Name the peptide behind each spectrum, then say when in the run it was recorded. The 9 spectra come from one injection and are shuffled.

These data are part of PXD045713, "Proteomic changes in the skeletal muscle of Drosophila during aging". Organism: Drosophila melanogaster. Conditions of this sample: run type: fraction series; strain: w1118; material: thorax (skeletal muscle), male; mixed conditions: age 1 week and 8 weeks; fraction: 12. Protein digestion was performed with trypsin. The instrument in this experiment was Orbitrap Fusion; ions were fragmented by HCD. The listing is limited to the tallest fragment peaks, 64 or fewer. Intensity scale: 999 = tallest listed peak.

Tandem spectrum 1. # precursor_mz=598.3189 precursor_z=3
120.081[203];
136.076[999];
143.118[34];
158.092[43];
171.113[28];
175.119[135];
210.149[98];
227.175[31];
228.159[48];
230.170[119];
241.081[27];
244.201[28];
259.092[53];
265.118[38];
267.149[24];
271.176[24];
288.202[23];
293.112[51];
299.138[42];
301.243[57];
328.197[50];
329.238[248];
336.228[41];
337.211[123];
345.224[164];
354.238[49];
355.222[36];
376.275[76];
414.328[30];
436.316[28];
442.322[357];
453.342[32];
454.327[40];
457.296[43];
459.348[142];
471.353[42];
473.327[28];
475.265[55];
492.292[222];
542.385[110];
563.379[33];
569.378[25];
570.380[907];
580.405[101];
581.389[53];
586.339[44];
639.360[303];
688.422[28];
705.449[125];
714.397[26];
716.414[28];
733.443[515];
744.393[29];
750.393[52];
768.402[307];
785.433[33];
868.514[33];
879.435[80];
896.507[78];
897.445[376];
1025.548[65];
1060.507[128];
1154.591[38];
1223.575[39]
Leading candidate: [+229.1629]-VLQYYEEFFGIR
Posterior probability: 99%
Runners-up: none close
Annotation:
120.081 immonium F
136.076 immonium Y
143.118 int GI-CO
158.092 y1-NH3
171.113 int GI
175.119 y1
230.170 cleaved tag
241.081 int EE-H2O
259.092 int EE
265.118 int YE-CO
271.176 y2-NH3
288.202 y2
293.112 int YE
301.243 a1
328.197 y3-NH3
329.238 b1
345.224 y3
414.328 a2
442.322 b2
475.265 y4-NH3
492.292 y4
542.385 a3
570.380 b3
639.360 y5
705.449 a4
716.414 b4-NH3
733.443 b4
750.393 y6-H2O
768.402 y6
868.514 a5
879.435 y7-H2O
896.507 b5
897.445 y7
1025.548 b6
1060.507 y8
1154.591 b7
1223.575 y9
Elution time: 139.4 minutes

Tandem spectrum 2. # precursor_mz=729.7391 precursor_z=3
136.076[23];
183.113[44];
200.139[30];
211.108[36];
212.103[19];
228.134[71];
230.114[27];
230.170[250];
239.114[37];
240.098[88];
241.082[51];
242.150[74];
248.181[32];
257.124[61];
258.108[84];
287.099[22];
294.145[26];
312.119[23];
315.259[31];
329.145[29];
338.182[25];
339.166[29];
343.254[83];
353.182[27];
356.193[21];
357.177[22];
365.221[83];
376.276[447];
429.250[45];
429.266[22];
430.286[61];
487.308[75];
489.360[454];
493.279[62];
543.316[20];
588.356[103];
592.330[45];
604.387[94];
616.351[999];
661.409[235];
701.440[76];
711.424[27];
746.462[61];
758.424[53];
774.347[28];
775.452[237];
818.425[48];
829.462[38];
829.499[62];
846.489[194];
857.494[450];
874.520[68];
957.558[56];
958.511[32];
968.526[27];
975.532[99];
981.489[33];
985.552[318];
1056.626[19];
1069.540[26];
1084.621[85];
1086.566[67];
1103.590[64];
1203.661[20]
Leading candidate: [+229.1629]-LSGELQQVQEANGDIK[+229.1629]
Posterior probability: 99%
Runners-up: none close
Annotation:
200.139 int QV-CO
228.134 int QV
230.114 int QE-CO
230.170 cleaved tag
240.098 int QE-H2O
242.150 int LQ
257.124 int QQ
258.108 int QE
287.099 int NGD
315.259 a1
329.145 int QEA
339.166 int VQE-H2O
343.254 b1
356.193 int QQV
357.177 int VQE
376.276 y1
430.286 b2
487.308 b3
489.360 y2
588.356 a4
604.387 y3
616.351 b4
661.409 y4
711.424 b5-H2O
758.424 y5-NH3
775.452 y5
829.462 y6-NH3
829.499 a6
846.489 y6
857.494 b6
957.558 a7
958.511 y7-NH3
968.526 b7-NH3
975.532 y7
985.552 b7
1056.626 a8
1084.621 b8
1086.566 y8-NH3
1103.590 y8
Elution time: 70.4 minutes

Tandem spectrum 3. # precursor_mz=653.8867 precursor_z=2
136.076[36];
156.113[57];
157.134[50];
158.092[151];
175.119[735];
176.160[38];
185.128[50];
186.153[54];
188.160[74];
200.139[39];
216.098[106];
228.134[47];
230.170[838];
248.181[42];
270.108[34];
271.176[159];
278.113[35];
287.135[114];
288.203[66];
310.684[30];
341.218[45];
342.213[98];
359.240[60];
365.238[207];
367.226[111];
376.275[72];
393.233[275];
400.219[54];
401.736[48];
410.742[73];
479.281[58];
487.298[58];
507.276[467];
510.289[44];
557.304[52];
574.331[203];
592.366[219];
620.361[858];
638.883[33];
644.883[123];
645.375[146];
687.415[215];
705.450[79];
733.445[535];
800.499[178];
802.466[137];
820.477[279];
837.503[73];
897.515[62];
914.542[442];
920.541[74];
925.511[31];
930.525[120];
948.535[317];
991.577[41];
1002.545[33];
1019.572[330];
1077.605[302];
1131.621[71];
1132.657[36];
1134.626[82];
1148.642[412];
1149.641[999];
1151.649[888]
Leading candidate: [+229.1629]-YNLISQALR
Posterior probability: 99%
Runners-up: none close
Annotation:
136.076 immonium Y
157.134 int AL-CO
158.092 y1-NH3
175.119 y1
185.128 int AL
200.139 int NL-CO
216.098 int SQ
228.134 int NL
230.170 cleaved tag
271.176 y2-NH3
287.135 int SQA
288.203 y2
341.218 int NLI
342.213 y3-NH3
359.240 y3
365.238 a1
393.233 b1
400.219 int ISQA
479.281 a2
487.298 y4
507.276 b2
557.304 y5-NH3
574.331 y5
592.366 a3
620.361 b3
644.883 p-H2O 2+
645.375 p-NH3 2+
687.415 y6
705.450 a4
733.445 b4
800.499 y7
802.466 b5-H2O
820.477 b5
897.515 y8-NH3
914.542 y8
920.541 a6
930.525 b6-H2O
948.535 b6
991.577 a7
1002.545 b7-NH3
1019.572 b7
1132.657 b8
Elution time: 79.7 minutes

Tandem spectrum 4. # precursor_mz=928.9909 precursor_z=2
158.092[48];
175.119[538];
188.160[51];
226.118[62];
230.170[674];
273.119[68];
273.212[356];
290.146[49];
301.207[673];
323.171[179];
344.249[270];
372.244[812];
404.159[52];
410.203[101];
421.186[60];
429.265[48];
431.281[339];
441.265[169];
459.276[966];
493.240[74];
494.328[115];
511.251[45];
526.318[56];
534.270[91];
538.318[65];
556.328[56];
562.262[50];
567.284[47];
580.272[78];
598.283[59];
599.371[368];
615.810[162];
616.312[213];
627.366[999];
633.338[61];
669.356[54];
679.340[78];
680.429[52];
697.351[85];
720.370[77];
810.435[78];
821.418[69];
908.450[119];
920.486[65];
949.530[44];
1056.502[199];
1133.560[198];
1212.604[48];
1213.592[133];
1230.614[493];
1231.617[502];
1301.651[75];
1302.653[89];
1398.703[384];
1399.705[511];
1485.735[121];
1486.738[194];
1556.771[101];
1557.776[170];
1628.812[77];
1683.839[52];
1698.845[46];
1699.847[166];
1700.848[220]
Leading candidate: [+229.1629]-AASPAPPQSTSVLMDR
Posterior probability: 99%
Runners-up: none close
Annotation:
158.092 y1-NH3
175.119 y1
226.118 int PQ
230.170 cleaved tag
273.119 y2-NH3
273.212 a1
290.146 y2
301.207 b1
323.171 int PPQ
344.249 a2
372.244 b2
404.159 y3-NH3
410.203 int PPQS
421.186 y3
431.281 a3
441.265 b3-H2O
459.276 b3
511.251 int PPQST
534.270 y4
538.318 b4-H2O
556.328 b4
567.284 y10 2+
598.283 int PPQSTS
599.371 a5
615.810 y11 2+
616.312 y5-NH3
627.366 b5
633.338 y5
720.370 y6
821.418 y7
908.450 y8
949.530 b8
1133.560 y10
1212.604 y11-H2O
1213.592 y11-NH3
1230.614 y11
1231.617 y11 iso1
1301.651 y12
1302.653 y12 iso1
1398.703 y13
1399.705 y13 iso1
1485.735 y14
1486.738 y14 iso1
1556.771 y15
1557.776 y15 iso1
Elution time: 52.0 minutes

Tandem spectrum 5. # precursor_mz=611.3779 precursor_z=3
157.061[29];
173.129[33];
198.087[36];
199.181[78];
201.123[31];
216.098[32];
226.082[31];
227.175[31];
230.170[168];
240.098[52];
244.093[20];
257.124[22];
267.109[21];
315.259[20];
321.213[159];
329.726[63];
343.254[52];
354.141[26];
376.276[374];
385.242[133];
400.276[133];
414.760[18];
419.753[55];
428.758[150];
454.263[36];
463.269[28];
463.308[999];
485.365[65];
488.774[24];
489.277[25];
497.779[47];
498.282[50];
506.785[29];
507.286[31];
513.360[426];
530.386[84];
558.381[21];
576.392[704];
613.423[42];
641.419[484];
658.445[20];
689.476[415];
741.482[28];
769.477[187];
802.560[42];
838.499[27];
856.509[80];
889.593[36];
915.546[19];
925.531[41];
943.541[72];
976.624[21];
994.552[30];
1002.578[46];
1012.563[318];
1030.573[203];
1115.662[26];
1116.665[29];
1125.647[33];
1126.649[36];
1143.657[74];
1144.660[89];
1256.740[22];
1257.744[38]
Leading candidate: [+229.1629]-LGLQQSSSILISK[+229.1629]
Posterior probability: 99%
Runners-up: none close
Annotation:
173.129 int SI-CO
198.087 int QS-H2O
199.181 int IL-CO
201.123 int SI
216.098 int QS
227.175 int IL
230.170 cleaved tag
257.124 int QQ
315.259 a1
343.254 b1
376.276 y1
400.276 b2
463.308 y2
485.365 a3
513.360 b3
558.381 y3-H2O
576.392 y3
613.423 a4
641.419 b4
689.476 y4
741.482 a5
769.477 b5
802.560 y5
838.499 b6-H2O
856.509 b6
889.593 y6
915.546 a7
925.531 b7-H2O
943.541 b7
976.624 y7
1002.578 a8
1012.563 b8-H2O
1030.573 b8
1115.662 a9
1116.665 a9 iso1
1125.647 b9-H2O
1126.649 b9-H2O iso1
1143.657 b9
1144.660 b9 iso1
1256.740 b10
Elution time: 91.3 minutes

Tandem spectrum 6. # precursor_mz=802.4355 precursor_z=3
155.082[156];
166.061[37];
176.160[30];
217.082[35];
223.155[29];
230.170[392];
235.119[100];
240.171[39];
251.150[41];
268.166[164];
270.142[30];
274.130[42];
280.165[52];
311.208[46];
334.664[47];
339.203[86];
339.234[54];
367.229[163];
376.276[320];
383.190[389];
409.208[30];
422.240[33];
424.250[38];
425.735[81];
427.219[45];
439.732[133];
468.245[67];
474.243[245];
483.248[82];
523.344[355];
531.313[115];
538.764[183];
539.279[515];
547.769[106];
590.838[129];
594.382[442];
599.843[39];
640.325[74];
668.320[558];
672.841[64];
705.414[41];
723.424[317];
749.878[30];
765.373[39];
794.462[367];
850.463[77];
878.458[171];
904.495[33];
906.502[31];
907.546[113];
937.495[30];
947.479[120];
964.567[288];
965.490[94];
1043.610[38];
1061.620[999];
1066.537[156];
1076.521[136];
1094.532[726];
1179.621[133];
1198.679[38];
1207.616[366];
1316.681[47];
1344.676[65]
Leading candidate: [+229.1629]-HGDEPLSEIHPGLAEAFK[+229.1629]
Posterior probability: 99%
Runners-up: none close
Annotation:
155.082 int PG
217.082 int SE
223.155 int IH-CO
230.170 cleaved tag
235.119 int HP
251.150 int IH
268.166 int PGL
270.142 b3 2+
334.664 b4 2+
339.203 int PGLA
339.234 a1
367.229 b1
376.276 y1
383.190 b5 2+
424.250 b2
427.219 int EPLS
439.732 b6 2+
468.245 int PGLAE
474.243 b7-H2O 2+
483.248 b7 2+
523.344 y2
531.313 y8 2+
538.764 b8-H2O 2+
539.279 b3
547.769 b8 2+
590.838 y9-H2O 2+
594.382 y3
599.843 y9 2+
640.325 a4
668.320 b4
672.841 b10 2+
705.414 y4-H2O
723.424 y4
749.878 b12 2+
765.373 b5
794.462 y5
850.463 a6
878.458 b6
907.546 y6
937.495 a7
947.479 b7-H2O
964.567 y7
965.490 b7
1043.610 y8-H2O
1061.620 y8
1066.537 a8
1076.521 b8-H2O
1094.532 b8
1179.621 a9
1198.679 y9
1207.616 b9
1316.681 a10
1344.676 b10
Elution time: 73.1 minutes

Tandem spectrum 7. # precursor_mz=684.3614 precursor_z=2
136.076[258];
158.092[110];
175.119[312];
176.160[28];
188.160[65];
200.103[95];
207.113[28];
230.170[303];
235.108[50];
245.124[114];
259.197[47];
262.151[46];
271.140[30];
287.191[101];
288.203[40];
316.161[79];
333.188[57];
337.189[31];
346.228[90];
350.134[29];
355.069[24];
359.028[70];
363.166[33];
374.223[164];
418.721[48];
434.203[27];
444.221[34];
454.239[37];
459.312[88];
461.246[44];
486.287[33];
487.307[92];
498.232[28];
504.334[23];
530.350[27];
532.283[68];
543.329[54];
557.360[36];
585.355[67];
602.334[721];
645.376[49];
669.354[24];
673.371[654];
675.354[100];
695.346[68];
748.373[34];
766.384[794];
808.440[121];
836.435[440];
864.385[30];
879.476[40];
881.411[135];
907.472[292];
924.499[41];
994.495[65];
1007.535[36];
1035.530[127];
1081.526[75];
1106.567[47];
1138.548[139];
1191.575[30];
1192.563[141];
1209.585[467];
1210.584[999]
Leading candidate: [+229.1629]-GSIDAYAQASR
Posterior probability: 99%
Runners-up: none close
Annotation:
136.076 immonium Y
158.092 y1-NH3
175.119 y1
200.103 int AQ
207.113 int AY-CO
230.170 cleaved tag
235.108 int AY
245.124 y2-NH3
259.197 a1
262.151 y2
271.140 int AQA
287.191 b1
316.161 y3-NH3
333.188 y3
346.228 a2
350.134 int DAY
363.166 int YAQ
374.223 b2
434.203 int AYAQ
444.221 y4-NH3
459.312 a3
461.246 y4
487.307 b3
532.283 y5
602.334 b4
645.376 a5
673.371 b5
675.354 p-H2O 2+
695.346 y6
748.373 y7-H2O
766.384 y7
808.440 a6
836.435 b6
864.385 y8-NH3
879.476 a7
881.411 y8
907.472 b7
994.495 y9
1007.535 a8
1035.530 b8
1081.526 y10
1106.567 b9
Elution time: 34.2 minutes

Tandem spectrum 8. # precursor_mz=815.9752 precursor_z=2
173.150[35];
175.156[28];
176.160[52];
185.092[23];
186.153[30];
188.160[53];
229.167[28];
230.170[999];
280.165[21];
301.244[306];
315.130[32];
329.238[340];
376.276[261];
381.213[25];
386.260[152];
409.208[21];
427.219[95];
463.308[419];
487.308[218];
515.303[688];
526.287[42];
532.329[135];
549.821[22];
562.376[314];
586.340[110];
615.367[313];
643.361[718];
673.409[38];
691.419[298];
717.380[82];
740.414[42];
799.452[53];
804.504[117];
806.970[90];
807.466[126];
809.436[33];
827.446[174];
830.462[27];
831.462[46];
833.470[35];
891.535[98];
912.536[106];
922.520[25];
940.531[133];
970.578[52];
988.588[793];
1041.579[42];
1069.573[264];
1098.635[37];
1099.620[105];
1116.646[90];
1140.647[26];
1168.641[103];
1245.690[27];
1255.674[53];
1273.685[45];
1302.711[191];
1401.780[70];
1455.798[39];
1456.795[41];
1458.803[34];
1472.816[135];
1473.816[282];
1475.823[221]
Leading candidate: [+229.1629]-VGEQPSIEVSK[+229.1629]
Posterior probability: 99%
Runners-up: none close
Annotation:
185.092 int PS
230.170 cleaved tag
301.244 a1
315.130 int GEQ
329.238 b1
376.276 y1
386.260 b2
427.219 int PSIE
463.308 y2
487.308 a3
515.303 b3
526.287 int PSIEV
549.821 y8-H2O 2+
562.376 y3
615.367 a4
643.361 b4
673.409 y4-H2O
691.419 y4
740.414 b5
799.452 a6
804.504 y5
806.970 p-H2O 2+
807.466 p-NH3 2+
809.436 b6-H2O
827.446 b6
891.535 y6
912.536 a7
922.520 b7-H2O
940.531 b7
970.578 y7-H2O
988.588 y7
1041.579 a8
1069.573 b8
1098.635 y8-H2O
1099.620 y8-NH3
1116.646 y8
1140.647 a9
1168.641 b9
1245.690 y9
1255.674 b10
1302.711 y10
Elution time: 52.5 minutes

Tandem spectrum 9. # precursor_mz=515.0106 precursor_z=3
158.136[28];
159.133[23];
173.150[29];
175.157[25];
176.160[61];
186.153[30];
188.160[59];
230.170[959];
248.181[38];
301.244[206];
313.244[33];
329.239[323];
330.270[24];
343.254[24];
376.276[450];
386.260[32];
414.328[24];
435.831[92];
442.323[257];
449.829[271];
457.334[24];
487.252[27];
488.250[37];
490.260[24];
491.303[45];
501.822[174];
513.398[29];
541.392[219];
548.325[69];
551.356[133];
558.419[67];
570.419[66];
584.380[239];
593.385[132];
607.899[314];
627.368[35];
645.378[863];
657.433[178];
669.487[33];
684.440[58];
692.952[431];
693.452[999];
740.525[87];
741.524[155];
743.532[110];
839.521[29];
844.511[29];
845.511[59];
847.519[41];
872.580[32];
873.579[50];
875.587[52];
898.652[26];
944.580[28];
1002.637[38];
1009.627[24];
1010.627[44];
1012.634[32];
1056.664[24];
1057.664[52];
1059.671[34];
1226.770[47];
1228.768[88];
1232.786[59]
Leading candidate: [+229.1629]-VLVK[+229.1629]PGDK[+229.1629]
Posterior probability: 99%
Runners-up: none close
Annotation:
230.170 cleaved tag
301.244 a1
329.239 b1
376.276 y1
414.328 a2
442.323 b2
449.829 b4 2+
457.334 int VK[+229.1629]
491.303 y2
501.822 y5 2+
513.398 a3
541.392 b3
548.325 y3
551.356 y6 2+
570.419 int LVK[+229.1629]
584.380 b7 2+
607.899 y7 2+
627.368 y4-H2O
645.378 y4
898.652 b4
1002.637 y5
Elution time: 49.2 minutes